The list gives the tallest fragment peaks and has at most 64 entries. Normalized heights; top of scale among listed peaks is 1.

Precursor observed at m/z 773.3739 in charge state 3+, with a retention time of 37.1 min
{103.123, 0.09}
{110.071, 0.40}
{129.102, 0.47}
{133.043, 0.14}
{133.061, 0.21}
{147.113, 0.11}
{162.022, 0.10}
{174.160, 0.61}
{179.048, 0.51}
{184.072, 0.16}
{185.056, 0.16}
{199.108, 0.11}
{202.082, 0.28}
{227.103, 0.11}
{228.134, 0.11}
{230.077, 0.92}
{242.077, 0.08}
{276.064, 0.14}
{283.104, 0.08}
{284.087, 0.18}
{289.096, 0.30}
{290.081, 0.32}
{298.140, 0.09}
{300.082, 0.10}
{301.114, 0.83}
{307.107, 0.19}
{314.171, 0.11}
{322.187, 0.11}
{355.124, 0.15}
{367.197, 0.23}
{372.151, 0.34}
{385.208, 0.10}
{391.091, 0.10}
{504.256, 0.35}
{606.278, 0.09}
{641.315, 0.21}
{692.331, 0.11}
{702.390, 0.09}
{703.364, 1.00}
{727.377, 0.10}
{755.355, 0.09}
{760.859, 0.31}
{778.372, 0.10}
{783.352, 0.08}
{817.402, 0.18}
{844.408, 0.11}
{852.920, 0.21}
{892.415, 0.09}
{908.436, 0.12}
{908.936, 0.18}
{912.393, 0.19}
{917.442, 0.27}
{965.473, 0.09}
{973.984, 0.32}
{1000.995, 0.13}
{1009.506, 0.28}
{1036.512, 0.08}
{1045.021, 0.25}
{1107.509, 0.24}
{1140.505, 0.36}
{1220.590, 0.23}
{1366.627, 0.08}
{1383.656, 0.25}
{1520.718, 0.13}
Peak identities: 147.11 -> y1 | 367.20 -> y3 | 504.26 -> y4 | 641.32 -> y5 | 778.37 -> y6 | 892.42 -> y7 | 1107.51 -> y9 | 1220.59 -> y10 | 1383.66 -> y11 | 692.33 -> y11++ | 1520.72 -> y12 | 760.86 -> y12++ | 817.40 -> y13++ | 852.92 -> y14++ | 917.44 -> y15++ | 973.98 -> y16++ | 1009.51 -> y17++ | 1045.02 -> y18++ | 230.08 -> b2 | 301.11 -> b3 | 372.15 -> b4 | 129.10 -> y1-H2O | 1366.63 -> y11-NH3 | 844.41 -> y14-NH3++ | 908.44 -> y15-H2O++ | 908.94 -> y15-NH3++ | 965.47 -> y16-NH3++ | 1001.00 -> y17-NH3++ | 1036.51 -> y18-NH3++ | 283.10 -> b3-H2O | 284.09 -> b3-NH3 | 355.12 -> b4-NH3 | 202.08 -> a2 | 228.13 -> int. IN | 314.17 -> int. ALE | 322.19 -> int. ALH | 385.21 -> int. AALE | 110.07 -> imm. H
Ranked matches:
  NDAALEALHYINTNHHHGYK (confidence 99%)
Formula: C102H148N32O31; Calculated monoisotopic mass: 2317.0988 Da; Mass error: +0.5 ppm; Intensity explained: 61%; Cleavages seen: 16 of 19; Precursor neutral mass: 2317.100 Da; Cleavage: one end was not made by the enzyme; Order not fixed by the main ion series: N1-D2, N12-T13, G18-Y19

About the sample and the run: Biological source: Xenopus laevis. Recorded for this sample: material: calvaria bone (frontoparietal); time: stage NF60 (metamorphic tadpole). Digestion of the proteins employed trypsin. Spectra were recorded on Q Exactive HF-X using HCD fragmentation.